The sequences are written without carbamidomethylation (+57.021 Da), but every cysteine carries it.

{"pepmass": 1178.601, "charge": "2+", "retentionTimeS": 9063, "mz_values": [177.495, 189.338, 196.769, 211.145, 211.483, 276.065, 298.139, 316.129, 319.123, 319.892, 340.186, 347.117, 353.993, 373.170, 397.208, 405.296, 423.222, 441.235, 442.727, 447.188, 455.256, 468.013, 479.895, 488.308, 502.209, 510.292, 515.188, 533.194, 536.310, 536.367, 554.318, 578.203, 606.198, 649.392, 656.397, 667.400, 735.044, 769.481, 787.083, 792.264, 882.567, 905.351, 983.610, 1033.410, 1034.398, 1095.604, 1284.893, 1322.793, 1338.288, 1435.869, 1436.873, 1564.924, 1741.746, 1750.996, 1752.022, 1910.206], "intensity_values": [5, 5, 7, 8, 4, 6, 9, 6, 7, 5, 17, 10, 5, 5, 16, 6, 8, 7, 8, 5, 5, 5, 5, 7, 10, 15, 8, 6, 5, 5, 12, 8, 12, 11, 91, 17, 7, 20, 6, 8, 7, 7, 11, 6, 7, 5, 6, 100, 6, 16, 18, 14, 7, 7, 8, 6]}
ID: GSDCWWELPIETLLPAEVLK
ID confidence: highly likely
Other possibilities: nothing close
Calculated mass: 2355.1821 Da
Explained intensity: 73%
Bonds covered: 9 of 19
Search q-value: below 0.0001
Species: Dicentrarchus labrax
Residues whose order the peaks leave open: G1-W5, P9-E11, P15-A16, E17-K20
Peak labels:
m/z 211.145: LP internal
m/z 276.065: DC internal
m/z 298.139: PAE internal
m/z 316.129: WE internal
m/z 319.123: CW-28 internal
m/z 340.186: ELP internal
m/z 347.117: CW internal
m/z 397.208: PAEV internal
m/z 441.235: PIET internal
m/z 488.308: y4
m/z 502.209: WWE internal
m/z 510.292: PAEVL internal
m/z 533.194: CWW internal
m/z 554.318: PIETL internal
m/z 578.203: a5
m/z 606.198: b5
m/z 656.397: y6
m/z 667.400: PIETLL internal
m/z 769.481: y7
m/z 792.264: b6
m/z 882.567: y8
m/z 983.610: y9
m/z 1034.398: b8
m/z 1322.793: y12
m/z 1435.869: y13
m/z 1436.873: y13 isotope
m/z 1564.924: y14
m/z 1750.996: y15

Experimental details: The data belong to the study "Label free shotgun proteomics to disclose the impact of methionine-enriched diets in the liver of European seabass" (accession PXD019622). Sample species: Dicentrarchus labrax. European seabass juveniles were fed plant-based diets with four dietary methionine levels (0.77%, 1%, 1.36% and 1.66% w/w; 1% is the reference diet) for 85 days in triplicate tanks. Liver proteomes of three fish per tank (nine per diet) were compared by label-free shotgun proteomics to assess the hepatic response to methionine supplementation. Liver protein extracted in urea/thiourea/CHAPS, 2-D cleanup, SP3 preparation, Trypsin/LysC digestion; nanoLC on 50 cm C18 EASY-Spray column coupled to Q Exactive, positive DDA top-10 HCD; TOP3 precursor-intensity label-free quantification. Recorded for this sample: material: liver; time: 85 days of feeding. Digested with trypsin. MS used: Q Exactive.